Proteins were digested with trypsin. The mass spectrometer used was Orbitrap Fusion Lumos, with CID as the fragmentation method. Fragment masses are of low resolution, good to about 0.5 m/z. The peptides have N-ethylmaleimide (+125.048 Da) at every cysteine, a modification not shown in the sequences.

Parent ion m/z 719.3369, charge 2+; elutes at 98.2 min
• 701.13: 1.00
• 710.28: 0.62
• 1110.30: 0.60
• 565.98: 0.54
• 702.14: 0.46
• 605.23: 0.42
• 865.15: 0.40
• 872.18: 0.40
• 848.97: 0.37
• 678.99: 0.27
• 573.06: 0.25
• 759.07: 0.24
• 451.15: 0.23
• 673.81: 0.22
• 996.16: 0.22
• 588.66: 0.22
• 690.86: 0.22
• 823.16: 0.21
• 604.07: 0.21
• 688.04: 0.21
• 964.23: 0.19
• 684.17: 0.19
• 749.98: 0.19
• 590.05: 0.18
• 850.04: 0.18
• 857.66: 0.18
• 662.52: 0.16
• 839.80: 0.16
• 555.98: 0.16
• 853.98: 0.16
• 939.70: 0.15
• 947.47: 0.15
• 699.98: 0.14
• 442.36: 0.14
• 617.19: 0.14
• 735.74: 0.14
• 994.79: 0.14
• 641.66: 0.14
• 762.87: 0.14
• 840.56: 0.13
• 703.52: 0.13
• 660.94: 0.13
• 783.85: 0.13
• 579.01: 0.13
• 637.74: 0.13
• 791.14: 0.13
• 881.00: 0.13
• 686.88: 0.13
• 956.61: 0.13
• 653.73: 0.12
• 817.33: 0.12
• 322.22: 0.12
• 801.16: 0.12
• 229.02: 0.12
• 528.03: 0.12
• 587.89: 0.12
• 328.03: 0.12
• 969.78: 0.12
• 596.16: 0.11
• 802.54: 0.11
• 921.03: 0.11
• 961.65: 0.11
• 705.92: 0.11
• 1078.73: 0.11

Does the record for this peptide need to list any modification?
Negative.

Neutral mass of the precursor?
Using (m/z − 1.00728) × 2, the mass is 1436.659 Da.

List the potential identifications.
DLVNMDAIDEFR, probability 99%

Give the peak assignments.
565.98,y4
678.99,y5
865.15,y7
996.16,y8
1110.30,y9
605.23,y10(2+)
229.02,b2
328.03,b3
573.06,b5
688.04,b6
759.07,b7
872.18,b8
555.98,b5-17
710.28,parent-18(2+)